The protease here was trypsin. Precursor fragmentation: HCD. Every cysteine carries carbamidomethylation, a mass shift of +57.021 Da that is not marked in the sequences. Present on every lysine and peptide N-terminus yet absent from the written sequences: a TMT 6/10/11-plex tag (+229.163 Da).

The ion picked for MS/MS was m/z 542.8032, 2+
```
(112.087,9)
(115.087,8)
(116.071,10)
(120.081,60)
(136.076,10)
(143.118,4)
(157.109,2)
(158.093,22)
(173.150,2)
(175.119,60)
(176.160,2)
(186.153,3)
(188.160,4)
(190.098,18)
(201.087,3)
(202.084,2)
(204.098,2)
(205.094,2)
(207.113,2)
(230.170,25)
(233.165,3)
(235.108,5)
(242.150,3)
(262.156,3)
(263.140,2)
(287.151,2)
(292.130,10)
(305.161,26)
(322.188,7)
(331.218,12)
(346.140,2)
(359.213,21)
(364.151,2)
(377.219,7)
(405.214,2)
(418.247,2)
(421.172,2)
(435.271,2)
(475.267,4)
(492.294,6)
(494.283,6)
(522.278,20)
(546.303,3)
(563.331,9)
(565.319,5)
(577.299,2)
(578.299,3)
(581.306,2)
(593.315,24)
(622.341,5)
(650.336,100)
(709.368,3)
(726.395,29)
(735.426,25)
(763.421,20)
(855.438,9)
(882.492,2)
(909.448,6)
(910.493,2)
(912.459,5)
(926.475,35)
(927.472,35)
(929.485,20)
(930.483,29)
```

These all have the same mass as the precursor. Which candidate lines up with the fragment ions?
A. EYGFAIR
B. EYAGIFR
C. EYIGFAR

The answer is B, EYAGIFR. Matching the b and y ions to the spectrum gives 6 for A, 12 for B and 6 for C.

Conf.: 99%
Interpreted peaks: imm(R-NH3) (112.087), imm(F) (120.081), imm(Y) (136.076), y1-H2O+ (157.109), y1-NH3+ (158.093), y1+ (175.119), int(YA-CO) (207.113), cleaved tag (230.170), int(YA) (235.108), int(AGI) (242.150), int(YAG) (292.130), y2-NH3+ (305.161), y2+ (322.188), a1+ (331.218), b1+ (359.213), int(YAGI) (405.214), y3-NH3+ (418.247), y3+ (435.271), y4-NH3+ (475.267), y4+ (492.294), a2+ (494.283), b2+ (522.278), y5-NH3+ (546.303), y5+ (563.331), a3+ (565.319), b3+ (593.315), a4+ (622.341), b4+ (650.336), y6-NH3+ (709.368), y6+ (726.395), a5+ (735.426), b5+ (763.421), a6+ (882.492), b6+ (910.493)